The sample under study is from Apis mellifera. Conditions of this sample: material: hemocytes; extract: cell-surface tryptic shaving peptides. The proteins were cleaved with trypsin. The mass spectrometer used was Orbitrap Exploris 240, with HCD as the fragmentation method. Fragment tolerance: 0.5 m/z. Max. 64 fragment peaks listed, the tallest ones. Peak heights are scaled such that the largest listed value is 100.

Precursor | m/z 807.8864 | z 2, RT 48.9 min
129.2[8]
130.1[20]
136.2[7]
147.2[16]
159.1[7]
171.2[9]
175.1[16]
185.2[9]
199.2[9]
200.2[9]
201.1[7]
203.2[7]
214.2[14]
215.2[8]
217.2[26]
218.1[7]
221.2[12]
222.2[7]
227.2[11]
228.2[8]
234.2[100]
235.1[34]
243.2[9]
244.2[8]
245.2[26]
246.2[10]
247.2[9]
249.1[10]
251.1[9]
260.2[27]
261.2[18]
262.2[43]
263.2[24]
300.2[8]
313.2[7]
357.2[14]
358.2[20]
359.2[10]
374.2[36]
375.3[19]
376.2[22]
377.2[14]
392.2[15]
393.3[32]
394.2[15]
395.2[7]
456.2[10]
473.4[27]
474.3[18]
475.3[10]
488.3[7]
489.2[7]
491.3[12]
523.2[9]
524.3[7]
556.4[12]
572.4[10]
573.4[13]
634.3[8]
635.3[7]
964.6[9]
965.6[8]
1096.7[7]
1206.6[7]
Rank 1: NFMQMDEFVVNLK
Assignment confidence: confident
Other contenders: none found
PTMs: none; Chemical formula: C72H111N17O21S2; Calculated mass: 1613.7582 Da; Precursor error: +0.0 ppm; Explained intensity: 42%; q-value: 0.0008; Organism: Apis mellifera; Neutral mass: 1613.758 Da; Residues the ladder does not order: N1-F2, Q4-F8
Peak assignments:
ion	m/z
y1-H2O	129.2
y1-NH3	130.1
y1	147.2
a2	234.2
y2-NH3	243.2
b2-NH3	245.2
y2	260.2
b2	262.2
y3-NH3	357.2
y3	374.2
b3-NH3	376.2
b3	393.3
y4	473.4
y5	572.4
b5-H2O	634.3